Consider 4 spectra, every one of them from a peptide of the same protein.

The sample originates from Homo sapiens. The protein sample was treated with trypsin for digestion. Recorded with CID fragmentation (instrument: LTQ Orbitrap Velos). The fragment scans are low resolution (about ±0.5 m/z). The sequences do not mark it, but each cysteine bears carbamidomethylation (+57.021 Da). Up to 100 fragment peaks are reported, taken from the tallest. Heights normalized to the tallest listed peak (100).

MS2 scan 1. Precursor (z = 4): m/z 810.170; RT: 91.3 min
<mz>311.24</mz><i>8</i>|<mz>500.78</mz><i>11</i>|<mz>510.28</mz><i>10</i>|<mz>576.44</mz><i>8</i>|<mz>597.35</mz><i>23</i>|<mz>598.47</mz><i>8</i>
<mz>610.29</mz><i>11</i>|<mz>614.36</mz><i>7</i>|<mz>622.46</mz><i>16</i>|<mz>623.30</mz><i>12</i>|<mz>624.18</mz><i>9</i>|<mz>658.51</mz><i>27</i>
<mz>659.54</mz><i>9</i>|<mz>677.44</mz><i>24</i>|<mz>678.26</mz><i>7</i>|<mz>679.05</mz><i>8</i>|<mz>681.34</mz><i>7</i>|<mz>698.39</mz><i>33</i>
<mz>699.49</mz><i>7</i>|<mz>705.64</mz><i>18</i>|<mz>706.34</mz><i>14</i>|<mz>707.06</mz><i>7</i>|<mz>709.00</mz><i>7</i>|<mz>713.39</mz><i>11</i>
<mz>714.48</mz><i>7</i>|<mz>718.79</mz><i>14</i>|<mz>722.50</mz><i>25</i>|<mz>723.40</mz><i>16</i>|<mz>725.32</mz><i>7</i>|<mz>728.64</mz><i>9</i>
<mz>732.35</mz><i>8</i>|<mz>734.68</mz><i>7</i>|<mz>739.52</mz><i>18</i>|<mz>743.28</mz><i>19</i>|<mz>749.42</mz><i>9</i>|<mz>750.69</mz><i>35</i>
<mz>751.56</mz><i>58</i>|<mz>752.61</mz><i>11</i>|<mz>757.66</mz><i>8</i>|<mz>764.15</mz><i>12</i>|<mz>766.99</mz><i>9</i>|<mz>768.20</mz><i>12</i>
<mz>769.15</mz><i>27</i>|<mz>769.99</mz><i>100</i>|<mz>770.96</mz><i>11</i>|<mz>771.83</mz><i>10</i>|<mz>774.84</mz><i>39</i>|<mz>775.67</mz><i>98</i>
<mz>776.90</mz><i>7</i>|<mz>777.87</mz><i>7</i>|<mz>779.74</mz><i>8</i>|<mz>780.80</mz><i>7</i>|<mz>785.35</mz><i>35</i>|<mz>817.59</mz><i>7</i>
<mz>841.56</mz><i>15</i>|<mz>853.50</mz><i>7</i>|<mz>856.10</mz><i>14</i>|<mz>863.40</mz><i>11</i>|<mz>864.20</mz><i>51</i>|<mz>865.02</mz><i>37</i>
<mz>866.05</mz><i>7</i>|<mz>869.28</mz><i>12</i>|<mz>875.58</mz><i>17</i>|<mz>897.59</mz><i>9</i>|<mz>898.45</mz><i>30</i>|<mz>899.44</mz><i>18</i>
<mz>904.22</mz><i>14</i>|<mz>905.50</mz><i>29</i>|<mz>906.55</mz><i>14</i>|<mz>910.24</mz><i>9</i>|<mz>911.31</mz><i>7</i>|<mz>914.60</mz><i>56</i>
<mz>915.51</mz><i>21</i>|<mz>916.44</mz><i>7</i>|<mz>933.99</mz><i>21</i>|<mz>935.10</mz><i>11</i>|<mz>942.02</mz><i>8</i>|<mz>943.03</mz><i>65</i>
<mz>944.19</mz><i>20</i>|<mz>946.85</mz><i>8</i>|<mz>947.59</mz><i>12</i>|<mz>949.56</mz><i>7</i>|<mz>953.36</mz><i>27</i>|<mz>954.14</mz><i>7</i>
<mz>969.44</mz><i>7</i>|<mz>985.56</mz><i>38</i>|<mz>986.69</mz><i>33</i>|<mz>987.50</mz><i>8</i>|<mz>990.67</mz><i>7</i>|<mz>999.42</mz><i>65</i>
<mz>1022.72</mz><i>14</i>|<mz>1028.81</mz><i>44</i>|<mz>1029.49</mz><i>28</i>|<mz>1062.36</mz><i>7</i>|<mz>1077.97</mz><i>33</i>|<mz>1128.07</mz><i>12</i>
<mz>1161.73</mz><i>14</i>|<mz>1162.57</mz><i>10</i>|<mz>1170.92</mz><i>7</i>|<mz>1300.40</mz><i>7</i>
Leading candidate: R(+10.01)QQHEQLNEAAQGILTGPGDVSLSTSQVQK(+8.01)
ID confidence: high
Annotation:
510.28 → y4
597.35 → y5
598.47 → y5 13C
658.51 → b11^2
677.44 → y13^2
681.34 → y6-17
698.39 → y6
699.49 → y6 13C
722.50 → b12^2
785.35 → y7
864.20 → b15^2
898.45 → y8
899.44 → y8 13C
905.50 → b16-18^2
914.60 → b16^2
933.99 → b17-18^2
943.03 → b17^2
985.56 → y9
1028.81 → b29^3
1077.97 → b20^2
1161.73 → b22-18^2

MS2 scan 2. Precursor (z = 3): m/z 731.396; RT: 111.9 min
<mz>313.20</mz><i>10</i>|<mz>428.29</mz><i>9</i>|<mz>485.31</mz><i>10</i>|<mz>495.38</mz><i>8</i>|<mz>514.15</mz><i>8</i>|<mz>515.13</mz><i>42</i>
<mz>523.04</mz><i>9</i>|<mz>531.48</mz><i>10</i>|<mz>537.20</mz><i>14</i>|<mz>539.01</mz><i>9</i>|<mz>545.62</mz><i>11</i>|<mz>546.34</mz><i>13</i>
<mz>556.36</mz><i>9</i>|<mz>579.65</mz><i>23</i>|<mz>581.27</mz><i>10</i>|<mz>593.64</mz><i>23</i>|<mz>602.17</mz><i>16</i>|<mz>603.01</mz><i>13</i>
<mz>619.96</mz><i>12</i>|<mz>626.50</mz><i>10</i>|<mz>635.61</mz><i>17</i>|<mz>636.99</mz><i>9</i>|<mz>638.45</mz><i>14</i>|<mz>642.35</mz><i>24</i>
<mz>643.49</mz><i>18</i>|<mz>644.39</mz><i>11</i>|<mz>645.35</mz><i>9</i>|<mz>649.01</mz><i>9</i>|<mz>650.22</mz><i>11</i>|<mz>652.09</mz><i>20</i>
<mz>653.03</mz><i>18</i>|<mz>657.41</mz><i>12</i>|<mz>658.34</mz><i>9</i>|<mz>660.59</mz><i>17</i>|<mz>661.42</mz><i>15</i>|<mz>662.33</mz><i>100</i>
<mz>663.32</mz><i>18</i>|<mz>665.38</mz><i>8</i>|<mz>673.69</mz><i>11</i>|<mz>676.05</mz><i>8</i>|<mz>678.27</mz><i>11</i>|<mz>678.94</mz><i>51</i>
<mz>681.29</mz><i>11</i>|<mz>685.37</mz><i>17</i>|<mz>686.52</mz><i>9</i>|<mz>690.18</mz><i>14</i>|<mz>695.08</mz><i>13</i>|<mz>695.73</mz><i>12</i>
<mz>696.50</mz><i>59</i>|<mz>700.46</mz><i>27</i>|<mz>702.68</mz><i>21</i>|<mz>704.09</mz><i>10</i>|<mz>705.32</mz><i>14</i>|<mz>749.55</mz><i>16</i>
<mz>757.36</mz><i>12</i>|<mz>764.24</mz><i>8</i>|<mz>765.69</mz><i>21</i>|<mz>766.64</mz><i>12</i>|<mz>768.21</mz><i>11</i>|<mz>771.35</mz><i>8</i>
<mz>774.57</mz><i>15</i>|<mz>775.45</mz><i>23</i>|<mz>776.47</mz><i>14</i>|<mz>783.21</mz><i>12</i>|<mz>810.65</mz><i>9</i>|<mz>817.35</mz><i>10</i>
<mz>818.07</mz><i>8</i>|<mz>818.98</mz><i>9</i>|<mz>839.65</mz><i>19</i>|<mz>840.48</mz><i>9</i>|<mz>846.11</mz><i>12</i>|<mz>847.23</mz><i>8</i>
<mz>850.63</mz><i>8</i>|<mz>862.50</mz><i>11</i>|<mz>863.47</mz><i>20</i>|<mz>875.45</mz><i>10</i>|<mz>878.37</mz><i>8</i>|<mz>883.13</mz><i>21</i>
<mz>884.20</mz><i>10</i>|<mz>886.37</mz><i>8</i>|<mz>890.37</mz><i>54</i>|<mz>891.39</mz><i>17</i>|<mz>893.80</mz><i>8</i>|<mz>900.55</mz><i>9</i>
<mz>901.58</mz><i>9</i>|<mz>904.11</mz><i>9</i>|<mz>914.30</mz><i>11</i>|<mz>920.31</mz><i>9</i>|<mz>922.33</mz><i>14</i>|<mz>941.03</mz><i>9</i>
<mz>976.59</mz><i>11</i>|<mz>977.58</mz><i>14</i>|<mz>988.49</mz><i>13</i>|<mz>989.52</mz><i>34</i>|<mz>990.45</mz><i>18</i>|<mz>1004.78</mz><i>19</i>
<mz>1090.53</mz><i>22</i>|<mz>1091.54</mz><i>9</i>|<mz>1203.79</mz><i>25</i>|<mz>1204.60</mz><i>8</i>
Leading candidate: IIASHQVLNGGIVDIFSDQR(+10.01)
ID confidence: high
Annotation:
313.20 → y2
428.29 → y3
515.13 → y4
652.09 → b13^2
662.33 → y5
663.32 → y5 13C
749.55 → b7
775.45 → y6
776.47 → y6 13C
839.65 → b16^2
862.50 → b8
883.13 → b17^2
890.37 → y7
891.39 → y7 13C
976.59 → b9
989.52 → y8
990.45 → y8 13C
1004.78 → b19^2
1090.53 → b11
1091.54 → b11 13C
1203.79 → b12
1204.60 → b12 13C

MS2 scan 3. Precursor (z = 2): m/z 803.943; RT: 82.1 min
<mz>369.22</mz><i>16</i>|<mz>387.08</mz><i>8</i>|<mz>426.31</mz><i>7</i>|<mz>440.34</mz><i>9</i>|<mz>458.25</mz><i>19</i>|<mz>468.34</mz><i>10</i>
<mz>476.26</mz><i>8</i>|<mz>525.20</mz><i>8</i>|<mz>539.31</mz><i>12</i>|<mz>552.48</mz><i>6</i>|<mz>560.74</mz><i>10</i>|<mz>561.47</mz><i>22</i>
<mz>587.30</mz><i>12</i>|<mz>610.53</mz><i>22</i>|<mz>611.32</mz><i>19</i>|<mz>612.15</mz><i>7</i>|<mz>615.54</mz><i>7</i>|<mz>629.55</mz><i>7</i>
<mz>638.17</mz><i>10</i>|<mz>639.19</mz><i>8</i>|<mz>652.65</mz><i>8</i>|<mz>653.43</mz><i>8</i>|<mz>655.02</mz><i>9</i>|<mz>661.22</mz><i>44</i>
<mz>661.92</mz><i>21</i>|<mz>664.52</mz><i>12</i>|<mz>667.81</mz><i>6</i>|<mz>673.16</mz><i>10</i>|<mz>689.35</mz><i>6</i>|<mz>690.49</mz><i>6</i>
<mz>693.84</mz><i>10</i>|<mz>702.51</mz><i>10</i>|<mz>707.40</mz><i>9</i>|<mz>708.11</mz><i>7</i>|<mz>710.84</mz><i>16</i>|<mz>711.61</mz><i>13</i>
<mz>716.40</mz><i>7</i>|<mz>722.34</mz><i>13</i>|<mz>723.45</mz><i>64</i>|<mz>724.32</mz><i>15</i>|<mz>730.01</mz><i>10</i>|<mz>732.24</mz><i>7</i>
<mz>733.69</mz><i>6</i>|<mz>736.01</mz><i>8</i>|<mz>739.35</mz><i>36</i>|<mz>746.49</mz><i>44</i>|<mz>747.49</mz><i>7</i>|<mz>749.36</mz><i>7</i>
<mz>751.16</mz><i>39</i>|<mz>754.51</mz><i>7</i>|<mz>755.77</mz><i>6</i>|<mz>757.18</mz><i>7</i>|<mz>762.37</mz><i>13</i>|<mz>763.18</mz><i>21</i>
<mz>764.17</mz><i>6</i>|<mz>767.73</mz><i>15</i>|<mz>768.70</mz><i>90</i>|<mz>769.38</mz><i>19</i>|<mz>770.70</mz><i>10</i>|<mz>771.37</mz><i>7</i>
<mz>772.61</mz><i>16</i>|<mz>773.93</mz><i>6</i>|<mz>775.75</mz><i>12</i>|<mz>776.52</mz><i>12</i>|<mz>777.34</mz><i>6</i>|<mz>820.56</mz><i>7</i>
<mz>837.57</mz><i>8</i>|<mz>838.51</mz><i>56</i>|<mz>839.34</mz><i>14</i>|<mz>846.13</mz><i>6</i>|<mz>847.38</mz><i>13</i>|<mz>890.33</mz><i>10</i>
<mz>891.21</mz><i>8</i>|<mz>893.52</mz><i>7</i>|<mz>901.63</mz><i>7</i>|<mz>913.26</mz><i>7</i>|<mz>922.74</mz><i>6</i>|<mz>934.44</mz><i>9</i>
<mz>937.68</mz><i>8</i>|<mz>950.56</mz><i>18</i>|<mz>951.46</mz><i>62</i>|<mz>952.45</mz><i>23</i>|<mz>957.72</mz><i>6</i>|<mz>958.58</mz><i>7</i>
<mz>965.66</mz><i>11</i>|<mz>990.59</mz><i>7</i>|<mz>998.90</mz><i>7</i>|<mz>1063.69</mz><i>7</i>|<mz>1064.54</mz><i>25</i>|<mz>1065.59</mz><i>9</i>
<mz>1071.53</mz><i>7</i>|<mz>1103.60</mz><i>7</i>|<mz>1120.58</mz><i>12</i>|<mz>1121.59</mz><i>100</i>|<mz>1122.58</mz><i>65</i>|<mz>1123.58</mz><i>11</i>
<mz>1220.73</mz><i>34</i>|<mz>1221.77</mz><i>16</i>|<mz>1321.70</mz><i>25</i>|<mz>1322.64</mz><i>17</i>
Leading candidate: DAVTVGLLDK(+8.01)ETATR(+10.01)
ID confidence: high
Annotation:
369.22 → b4-18
387.08 → b4
458.25 → y4
476.26 → y8^2
525.20 → b6-18
561.47 → y10^2
587.30 → y5
661.22 → y12^2 or b13^2
723.45 → y6
724.32 → y6 13C
746.49 → y14^2
769.38 → b8
838.51 → y7
839.34 → y7 13C
934.44 → y8-17
951.46 → y8
952.45 → y8 13C
1064.54 → y9
1065.59 → y9 13C
1103.60 → y10-18
1121.59 → y10
1122.58 → y10 13C
1220.73 → y11
1221.77 → y11 13C
1321.70 → y12 or b13

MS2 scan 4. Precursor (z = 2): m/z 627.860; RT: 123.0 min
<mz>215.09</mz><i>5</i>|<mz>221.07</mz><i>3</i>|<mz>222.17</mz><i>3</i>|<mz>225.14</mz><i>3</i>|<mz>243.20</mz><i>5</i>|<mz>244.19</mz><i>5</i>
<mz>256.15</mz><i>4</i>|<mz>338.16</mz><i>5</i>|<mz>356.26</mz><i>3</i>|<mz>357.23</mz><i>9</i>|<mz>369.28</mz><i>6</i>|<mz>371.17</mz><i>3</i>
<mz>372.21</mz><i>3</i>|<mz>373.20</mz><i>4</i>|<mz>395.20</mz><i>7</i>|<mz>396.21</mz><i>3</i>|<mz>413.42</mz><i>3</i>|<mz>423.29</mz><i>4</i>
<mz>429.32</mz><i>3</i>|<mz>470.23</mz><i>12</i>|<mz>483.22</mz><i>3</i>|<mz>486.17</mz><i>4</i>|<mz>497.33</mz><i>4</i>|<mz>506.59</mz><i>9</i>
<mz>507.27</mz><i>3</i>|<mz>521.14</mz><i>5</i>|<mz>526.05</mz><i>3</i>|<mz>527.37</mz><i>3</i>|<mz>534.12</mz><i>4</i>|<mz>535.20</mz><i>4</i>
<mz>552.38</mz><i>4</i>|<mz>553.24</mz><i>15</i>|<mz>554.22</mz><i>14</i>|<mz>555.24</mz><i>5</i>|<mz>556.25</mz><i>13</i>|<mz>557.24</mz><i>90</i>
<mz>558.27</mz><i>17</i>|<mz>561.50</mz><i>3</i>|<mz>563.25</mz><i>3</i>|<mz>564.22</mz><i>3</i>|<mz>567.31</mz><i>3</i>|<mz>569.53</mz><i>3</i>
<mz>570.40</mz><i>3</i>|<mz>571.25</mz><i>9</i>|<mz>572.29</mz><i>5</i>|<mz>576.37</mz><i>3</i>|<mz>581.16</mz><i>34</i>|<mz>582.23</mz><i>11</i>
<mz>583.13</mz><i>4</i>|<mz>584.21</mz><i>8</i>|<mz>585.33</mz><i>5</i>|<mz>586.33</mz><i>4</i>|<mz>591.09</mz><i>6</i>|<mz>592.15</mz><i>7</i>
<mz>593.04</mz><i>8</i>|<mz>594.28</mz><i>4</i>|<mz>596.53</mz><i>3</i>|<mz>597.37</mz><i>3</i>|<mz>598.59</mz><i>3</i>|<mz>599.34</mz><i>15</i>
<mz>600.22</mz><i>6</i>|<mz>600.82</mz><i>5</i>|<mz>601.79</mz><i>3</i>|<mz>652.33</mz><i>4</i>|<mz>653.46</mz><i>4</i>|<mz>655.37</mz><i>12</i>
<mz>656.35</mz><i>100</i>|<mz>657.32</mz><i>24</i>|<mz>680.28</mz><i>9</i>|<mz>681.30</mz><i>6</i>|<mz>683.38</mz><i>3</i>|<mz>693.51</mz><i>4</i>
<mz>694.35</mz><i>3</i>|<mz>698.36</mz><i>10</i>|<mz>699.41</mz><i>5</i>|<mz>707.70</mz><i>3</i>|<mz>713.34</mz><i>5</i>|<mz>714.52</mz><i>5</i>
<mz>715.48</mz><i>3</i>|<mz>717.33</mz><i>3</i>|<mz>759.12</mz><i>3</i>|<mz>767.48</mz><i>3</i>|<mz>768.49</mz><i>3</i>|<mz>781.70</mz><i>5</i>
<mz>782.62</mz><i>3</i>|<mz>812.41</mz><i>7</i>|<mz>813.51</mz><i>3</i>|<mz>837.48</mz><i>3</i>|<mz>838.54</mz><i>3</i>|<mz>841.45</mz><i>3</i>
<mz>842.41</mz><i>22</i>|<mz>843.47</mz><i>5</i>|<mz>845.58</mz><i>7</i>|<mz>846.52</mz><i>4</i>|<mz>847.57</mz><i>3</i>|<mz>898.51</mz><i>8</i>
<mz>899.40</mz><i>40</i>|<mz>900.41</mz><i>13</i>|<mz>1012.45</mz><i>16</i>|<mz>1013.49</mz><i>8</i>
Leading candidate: ELLGWVSTLAR(+10.01)
ID confidence: high
Annotation:
215.09 → a2
225.14 → b2-18
256.15 → y2
338.16 → b3-18
369.28 → y3
395.20 → b4-18
396.21 → b4-18 13C
470.23 → y4
506.59 → y9^2
557.24 → y5
558.27 → y5 13C
571.25 → a5
581.16 → b5-18
582.23 → b5-18 13C
599.34 → b5
600.22 → b5 13C
656.35 → y6
657.32 → y6 13C
680.28 → b6-18
698.36 → b6
699.41 → b6 13C
842.41 → y7
843.47 → y7 13C
899.40 → y8
900.41 → y8 13C
1012.45 → y9
1013.49 → y9 13C

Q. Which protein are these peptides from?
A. Microtubule-actin cross-linking factor 1, isoforms 1/2/3/4/5 (MACF1, Q9UPN3).